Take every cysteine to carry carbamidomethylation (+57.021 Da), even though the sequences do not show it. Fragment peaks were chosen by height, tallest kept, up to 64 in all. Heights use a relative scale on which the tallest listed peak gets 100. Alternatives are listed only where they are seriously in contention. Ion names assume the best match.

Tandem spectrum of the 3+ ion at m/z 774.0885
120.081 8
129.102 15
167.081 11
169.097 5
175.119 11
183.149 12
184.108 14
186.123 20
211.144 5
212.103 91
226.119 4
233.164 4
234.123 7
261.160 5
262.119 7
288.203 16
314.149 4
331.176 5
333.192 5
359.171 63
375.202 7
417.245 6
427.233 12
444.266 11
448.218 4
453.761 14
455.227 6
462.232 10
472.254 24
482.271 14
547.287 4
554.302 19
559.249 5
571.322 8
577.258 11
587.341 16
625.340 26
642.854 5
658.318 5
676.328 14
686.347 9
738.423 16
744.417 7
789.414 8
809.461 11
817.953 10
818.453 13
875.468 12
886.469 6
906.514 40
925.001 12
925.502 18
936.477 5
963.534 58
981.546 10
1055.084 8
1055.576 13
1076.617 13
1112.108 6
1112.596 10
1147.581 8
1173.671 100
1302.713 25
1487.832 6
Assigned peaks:
120.081	F immonium
169.097	PA internal
175.119	y1+
183.149	PL-CO internal
184.108	a2+
186.123	GK internal
211.144	PL internal
212.103	b2+
226.119	GPA internal
233.164	FL-CO internal
234.123	NF-CO internal
261.160	FL internal
262.119	NF internal
288.203	y2+
331.176	a3+
333.192	FGK internal
359.171	b3+
375.202	NFL internal
417.245	y3+
448.218	DFGK internal
453.761	y8++
455.227	b4-NH3+
462.232	FGKE internal
472.254	b4+
482.271	y9++
554.302	y4+
571.322	b5+
587.341	y11++
625.340	y5+
642.854	y12-H2O++
686.347	b6+
738.423	y6+
744.417	y14++
809.461	y7+
817.953	y15++
818.453	y15++ M+1
875.468	y16++
906.514	y8+
925.001	y17++
925.502	y17++ M+1
963.534	y9+
981.546	y18++
1055.084	y19++
1055.576	y19++ M+1
1076.617	y10+
1112.108	y20++
1147.581	b10+
1173.671	y11+
1302.713	y12+
1487.832	y14+
Putative peptide: PNFLVDFGKEPLGPALAHELR 0.99
Chemical formula: C108H166N28O29
Mass error: +2.6 ppm
Matched intensity: 87%
Bond coverage: 19 of 20
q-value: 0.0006
Specificity: one end was not made by the enzyme
Residues whose order the peaks leave open: G8-K9

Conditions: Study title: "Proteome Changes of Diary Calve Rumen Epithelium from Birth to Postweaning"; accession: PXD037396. The biological source of the sample is Bos taurus. Digest: trypsin. These are HCD spectra acquired on Q Exactive HF.